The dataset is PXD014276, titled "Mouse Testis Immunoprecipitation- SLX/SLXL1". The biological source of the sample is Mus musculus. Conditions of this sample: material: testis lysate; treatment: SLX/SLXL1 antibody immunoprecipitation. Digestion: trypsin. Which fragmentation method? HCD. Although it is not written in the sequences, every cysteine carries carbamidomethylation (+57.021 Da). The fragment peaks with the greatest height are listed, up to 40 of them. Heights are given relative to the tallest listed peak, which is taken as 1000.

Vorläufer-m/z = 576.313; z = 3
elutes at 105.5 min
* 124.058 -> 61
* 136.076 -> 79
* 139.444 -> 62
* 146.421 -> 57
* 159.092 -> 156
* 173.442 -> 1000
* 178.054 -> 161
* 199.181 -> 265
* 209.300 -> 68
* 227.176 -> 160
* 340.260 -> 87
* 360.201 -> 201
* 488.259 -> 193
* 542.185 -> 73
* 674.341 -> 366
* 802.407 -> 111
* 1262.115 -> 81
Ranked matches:
  LLLLQSQEQWQGQR (prob. 0.90)
Modified residues: none | Bonds covered: 6 of 13 | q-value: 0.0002 | Taxon: Mus musculus
Assignments:
674.341 → y5
199.181 → a2
360.201 → y3
488.259 → y4
227.176 → b2
159.092 → immonium W
802.407 → y6
340.260 → b3